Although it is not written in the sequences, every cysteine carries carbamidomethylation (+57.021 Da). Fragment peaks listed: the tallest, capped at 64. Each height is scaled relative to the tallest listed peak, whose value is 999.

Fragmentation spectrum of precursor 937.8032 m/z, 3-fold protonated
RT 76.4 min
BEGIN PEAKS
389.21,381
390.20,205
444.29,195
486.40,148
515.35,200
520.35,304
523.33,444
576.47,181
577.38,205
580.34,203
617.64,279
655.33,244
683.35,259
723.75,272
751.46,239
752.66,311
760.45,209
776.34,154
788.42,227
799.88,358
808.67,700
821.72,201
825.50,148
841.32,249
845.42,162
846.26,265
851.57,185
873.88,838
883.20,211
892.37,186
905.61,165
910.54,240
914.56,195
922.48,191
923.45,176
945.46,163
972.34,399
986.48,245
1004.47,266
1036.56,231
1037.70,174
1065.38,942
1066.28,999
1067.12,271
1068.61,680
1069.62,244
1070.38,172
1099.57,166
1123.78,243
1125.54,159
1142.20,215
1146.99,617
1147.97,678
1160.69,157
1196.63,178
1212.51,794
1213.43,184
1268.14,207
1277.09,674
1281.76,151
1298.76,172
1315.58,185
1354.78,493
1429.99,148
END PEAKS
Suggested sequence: FIQMYGEVVEGIDAHVYEDALTALK
Confidence in the match: 90%
Modifications: none
Monoisotopic mass: 2810.3837 Da
Mass error: +1.5 ppm
Matched intensity: 33%
Identified fragments: 723.75 y13^2+; 922.48 y17^2+; 972.34 y18^2+ +V; 1036.56 y19^2+ +E; 1065.38 y20^2+ +G; 1146.99 y21^2+ +Y; 1212.51 y22^2+ +M; 389.21 b3 +FIQ; 520.35 b4 +M; 683.35 b5 +Y; 1196.63 b10; 845.42 b15^2+; 1277.09 b23^2+; 655.33 a5; 808.67 y15^2+ or y22^3+

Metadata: Species sampled: Cutibacterium granulosum DSM 20700. The digestion used trypsin. Instrument = Orbitrap Fusion Lumos; fragmentation = CID. Fragment m/z values are accurate only to about 0.5.